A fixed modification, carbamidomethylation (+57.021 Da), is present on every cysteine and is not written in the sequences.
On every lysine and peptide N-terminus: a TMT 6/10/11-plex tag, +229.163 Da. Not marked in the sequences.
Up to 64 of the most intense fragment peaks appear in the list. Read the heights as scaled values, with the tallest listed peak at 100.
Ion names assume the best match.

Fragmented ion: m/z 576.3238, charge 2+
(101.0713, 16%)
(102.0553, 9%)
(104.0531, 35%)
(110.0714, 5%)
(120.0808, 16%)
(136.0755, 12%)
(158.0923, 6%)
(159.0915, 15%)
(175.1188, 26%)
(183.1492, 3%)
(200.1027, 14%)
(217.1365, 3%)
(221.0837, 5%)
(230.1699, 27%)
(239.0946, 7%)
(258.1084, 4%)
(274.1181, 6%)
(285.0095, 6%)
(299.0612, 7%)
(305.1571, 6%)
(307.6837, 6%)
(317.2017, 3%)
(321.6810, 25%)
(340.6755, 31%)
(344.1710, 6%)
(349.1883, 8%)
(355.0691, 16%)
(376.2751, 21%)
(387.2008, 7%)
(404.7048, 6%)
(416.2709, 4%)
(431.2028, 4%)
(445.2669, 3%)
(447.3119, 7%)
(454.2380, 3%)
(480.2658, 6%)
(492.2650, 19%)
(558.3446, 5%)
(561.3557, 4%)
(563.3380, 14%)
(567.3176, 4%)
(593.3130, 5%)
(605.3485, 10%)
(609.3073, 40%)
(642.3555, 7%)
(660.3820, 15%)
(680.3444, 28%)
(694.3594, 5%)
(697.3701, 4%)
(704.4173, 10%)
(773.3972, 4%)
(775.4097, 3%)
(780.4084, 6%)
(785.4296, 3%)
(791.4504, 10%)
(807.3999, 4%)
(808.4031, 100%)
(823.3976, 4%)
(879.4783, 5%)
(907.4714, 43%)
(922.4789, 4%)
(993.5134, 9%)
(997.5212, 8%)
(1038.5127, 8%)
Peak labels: {"175.1188": "y1", "660.3820": "y5", "775.4097": "y6", "492.2650": "b2", "605.3485": "b3", "704.4173": "b4", "791.4504": "b5", "158.0923": "y1-NH3", "344.1710": "y2-NH3", "431.2028": "y3-NH3", "567.3176": "p-H2O^2", "120.0808": "Imm-F", "159.0915": "Imm-W", "230.1699": "intact tag"}
Candidate peptides:
* FDLVSWR | 99%
Elemental formula: C52[13C]4H83N12[15N]O13; Error: -0.6 ppm; Explained intensity: 22%; Bond coverage: 6 of 6; Measured neutral mass: 1150.633 Da; Stretches of unproven order: none

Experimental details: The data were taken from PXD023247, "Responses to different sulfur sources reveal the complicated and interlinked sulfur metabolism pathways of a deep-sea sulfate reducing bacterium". The sample under study is from Oceanidesulfovibrio marinus. Recorded for this sample: run type: fraction series; strain: CS1; material: cells. The proteins had been digested by trypsin. Which instrument and fragmentation? Q Exactive Plus and HCD.